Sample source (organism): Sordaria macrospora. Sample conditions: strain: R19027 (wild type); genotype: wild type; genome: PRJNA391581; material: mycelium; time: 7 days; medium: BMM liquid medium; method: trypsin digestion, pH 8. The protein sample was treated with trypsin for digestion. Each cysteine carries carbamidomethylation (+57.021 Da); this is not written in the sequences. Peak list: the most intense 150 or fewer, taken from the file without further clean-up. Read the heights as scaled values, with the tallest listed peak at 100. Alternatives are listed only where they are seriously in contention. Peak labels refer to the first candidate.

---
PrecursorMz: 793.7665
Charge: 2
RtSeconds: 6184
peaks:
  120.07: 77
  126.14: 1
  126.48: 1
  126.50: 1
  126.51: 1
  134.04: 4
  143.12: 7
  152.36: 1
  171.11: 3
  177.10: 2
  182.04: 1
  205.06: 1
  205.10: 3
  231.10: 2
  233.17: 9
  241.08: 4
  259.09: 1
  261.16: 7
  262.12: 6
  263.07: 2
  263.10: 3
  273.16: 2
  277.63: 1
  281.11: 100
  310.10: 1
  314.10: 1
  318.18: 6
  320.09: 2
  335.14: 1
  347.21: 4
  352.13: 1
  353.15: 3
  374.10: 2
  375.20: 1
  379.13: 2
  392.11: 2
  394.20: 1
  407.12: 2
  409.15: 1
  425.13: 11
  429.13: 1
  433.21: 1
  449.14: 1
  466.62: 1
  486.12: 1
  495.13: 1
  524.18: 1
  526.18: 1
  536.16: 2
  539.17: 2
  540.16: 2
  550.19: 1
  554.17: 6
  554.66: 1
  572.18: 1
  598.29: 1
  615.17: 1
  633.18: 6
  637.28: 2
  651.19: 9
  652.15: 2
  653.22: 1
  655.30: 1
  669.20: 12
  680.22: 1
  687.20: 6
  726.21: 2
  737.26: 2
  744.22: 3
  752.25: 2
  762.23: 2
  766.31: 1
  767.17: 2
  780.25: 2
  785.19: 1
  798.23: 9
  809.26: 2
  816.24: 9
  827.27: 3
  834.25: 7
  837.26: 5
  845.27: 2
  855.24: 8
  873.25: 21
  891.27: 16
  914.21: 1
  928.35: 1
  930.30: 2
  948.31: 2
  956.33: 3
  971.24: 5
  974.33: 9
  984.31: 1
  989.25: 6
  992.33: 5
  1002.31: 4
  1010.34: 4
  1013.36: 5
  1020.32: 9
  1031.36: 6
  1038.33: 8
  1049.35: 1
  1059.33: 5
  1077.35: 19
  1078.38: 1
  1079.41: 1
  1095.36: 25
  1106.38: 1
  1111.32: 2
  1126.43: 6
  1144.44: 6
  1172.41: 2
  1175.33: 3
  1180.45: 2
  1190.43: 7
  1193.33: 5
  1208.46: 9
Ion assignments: y1 = 134.04, y2 = 281.11, y3 = 394.20, y5 = 598.29, b2 = 259.09, b6 = 785.19, b8 = 989.25, b10 = 1193.33, y2-H2O = 263.10, y4-H2O = 433.21, b2-H2O = 241.08, b5-H3PO4 = 572.18, b5-H2O = 652.15, b6-H3PO4 = 687.20, b6-H2O = 767.17, b7-H3PO4 = 834.25, b7-H2O = 914.21, b8-H3PO4 = 891.27, b8-H2O = 971.24, b9-H3PO4 = 1038.33, b10-H3PO4 = 1095.36, b10-H2O = 1175.33, a2 = 231.10, int GFG = 262.12, int FGL = 318.18, int DM[Oxidation]G = 320.09, int M[Oxidation]GF = 352.13, int EDM[Oxidation]-H2O = 374.10, int GFGL = 375.20, int EDM[Oxidation] = 392.11, int M[Oxidation]GFG = 409.15, int EDM[Oxidation]G = 449.14
Possible sequences:
1. EES[Phospho]DEDM[Oxidation]GFGLFD: probable
Formula: C63H88N13O31PS
Monoisotopic mass: 1585.5168 Da
Precursor mass error: +1.1 ppm
Explained intensity: 37%
Bond coverage: 6 of 12
Precursor neutral mass: 1585.518 Da
Order not fixed by the main ion series: S3-D6, M7-G8, F9-G10